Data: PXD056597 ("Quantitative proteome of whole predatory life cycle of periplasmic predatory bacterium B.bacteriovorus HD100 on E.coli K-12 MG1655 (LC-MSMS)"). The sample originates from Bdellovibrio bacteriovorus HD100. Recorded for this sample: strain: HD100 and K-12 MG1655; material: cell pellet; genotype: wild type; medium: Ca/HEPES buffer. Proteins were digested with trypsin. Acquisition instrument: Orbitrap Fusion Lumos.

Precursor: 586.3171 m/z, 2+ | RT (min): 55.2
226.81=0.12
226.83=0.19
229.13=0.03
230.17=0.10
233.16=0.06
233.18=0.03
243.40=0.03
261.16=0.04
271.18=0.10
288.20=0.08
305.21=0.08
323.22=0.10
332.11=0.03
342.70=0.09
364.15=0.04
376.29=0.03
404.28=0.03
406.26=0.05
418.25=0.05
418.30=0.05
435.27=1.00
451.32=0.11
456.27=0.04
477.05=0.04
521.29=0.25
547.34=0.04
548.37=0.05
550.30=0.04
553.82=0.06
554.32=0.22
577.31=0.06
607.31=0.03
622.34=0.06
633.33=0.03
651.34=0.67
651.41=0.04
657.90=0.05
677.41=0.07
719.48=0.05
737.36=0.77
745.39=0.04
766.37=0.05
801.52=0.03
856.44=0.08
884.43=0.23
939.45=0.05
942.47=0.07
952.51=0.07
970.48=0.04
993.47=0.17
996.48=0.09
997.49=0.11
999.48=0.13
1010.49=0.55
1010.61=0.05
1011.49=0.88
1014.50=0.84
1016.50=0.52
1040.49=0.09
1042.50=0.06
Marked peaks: y2 = 288.20 | y3 = 435.27 | y4 = 550.30 | y5 = 651.34 | y6 = 766.37 | b1 = 406.26 | b2 = 521.29 | b3 = 622.34 | b4 = 737.36 | b5 = 884.43 | y2-NH3 = 271.18 | y3-NH3 = 418.25 | y5-H2O = 633.33 | a5 = 856.44 | prec-H2O²⁺ = 577.31 | internal-DTD = 332.11 | internal-TDF = 364.15 | whole tag = 305.21
Best match: (tmtpro)-TDTDFLR
Assignment confidence: 0.98
Lower-ranked matches: none found
Chemical formula: C45[13C]7H83N11[15N]2O17; Mass error: -0.8 ppm; Intensity explained: 40%; Backbone bonds with an ion: 5 of 6; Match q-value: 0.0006; Protein match: Hypothetical metallo hydrolase (Bd2858, Q6MJC3); Location: 84-90; Organism: Bdellovibrio bacteriovorus; Order not shown by the fragments: L6-R7